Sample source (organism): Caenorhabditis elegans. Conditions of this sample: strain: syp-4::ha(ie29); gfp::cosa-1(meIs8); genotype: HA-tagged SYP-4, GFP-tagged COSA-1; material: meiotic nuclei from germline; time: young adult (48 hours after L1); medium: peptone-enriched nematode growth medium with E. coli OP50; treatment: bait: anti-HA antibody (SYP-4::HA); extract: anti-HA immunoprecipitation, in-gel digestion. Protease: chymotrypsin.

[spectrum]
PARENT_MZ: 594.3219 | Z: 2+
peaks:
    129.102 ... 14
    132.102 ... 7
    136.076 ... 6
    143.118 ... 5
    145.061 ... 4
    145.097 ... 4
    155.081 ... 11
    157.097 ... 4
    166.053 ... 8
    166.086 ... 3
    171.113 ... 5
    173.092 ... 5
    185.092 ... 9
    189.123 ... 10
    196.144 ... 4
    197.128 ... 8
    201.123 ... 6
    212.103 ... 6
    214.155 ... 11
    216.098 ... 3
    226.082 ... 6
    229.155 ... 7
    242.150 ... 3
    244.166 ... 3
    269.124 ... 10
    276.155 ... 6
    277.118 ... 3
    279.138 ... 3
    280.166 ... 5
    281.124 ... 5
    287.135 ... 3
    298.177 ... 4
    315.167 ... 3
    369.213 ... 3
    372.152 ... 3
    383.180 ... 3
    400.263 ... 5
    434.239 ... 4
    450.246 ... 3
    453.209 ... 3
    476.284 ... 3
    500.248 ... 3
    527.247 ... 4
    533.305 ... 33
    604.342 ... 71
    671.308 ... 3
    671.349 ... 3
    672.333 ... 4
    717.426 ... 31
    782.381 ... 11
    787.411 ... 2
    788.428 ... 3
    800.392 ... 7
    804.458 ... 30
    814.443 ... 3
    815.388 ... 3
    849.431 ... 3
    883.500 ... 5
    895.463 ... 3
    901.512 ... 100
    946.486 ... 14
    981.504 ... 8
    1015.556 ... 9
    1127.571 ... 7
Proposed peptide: ATNPSIAGSRTL (confidence 99%)
Modifications: none; Molecular formula: C49H86N16O18; Error: -1.1 ppm; Matched intensity: 64%; Cleavages seen: 8 of 11; Observed mass: 1186.629 Da
Matched peaks:
y9 901.512
y6 604.342
y5 533.305
y7 717.426
y8 804.458
b2-H2O 155.081
b3-H2O 269.124
internal PS 185.092
y10 1015.556
y1 132.102
internal SI 201.123
internal NP 212.103
b2 173.092
internal PSI-H2O 280.166
y9-H2O 883.500
internal GS 145.061
internal PS-CO 157.097
internal PSI 298.177
a2 145.097
b3 287.135
internal TN 216.098
y4 476.284
internal PSIA 369.213
internal IAG 242.150
b5-H2O 453.209